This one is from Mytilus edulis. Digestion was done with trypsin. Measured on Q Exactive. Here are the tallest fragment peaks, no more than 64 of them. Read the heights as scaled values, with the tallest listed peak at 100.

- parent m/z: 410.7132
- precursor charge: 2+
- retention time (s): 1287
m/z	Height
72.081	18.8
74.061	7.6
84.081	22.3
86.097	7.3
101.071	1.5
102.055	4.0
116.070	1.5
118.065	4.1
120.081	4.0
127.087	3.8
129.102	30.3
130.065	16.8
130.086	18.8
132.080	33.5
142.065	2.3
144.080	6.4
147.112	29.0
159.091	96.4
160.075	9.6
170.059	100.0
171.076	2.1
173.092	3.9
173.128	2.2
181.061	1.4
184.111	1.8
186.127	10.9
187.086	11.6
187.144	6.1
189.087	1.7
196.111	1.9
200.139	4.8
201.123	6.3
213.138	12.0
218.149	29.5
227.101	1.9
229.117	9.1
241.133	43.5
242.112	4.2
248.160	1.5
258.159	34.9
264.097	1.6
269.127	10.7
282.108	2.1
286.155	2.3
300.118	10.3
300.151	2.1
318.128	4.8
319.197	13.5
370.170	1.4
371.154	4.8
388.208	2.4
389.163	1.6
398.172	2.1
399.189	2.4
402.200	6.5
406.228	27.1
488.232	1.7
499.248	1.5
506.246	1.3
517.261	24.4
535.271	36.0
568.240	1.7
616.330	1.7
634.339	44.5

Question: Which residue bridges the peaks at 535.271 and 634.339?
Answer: Observed difference: 99.068. Matching residue: valine (V). Residue mass: 99.068.

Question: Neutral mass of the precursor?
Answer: The calculation (m/z − 1.00728) × 2 returns 819.412 Da.

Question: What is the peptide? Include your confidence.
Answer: WVESTAK 99%

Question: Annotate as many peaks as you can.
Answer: 147.112 is y1; 218.149 is y2; 319.197 is y3; 406.228 is y4; 535.271 is y5; 634.339 is y6; 286.155 is b2; 129.102 is y1-H2O; 130.086 is y1-NH3; 200.139 is y2-H2O; 201.123 is y2-NH3; 517.261 is y5-H2O; 616.330 is y6-H2O; 258.159 is a2; 402.200 is precursor-NH3++; 171.076 is int(ST-H2O); 173.092 is int(TA); 189.087 is int(ST); 229.117 is int(VE); 300.118 is int(EST-H2O); 318.128 is int(EST); 389.163 is int(ESTA); 72.081 is imm. V; 74.061 is imm. T; 84.081 is imm. K-NH3; 102.055 is imm. E; 159.091 is imm. W

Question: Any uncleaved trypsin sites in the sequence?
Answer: None present.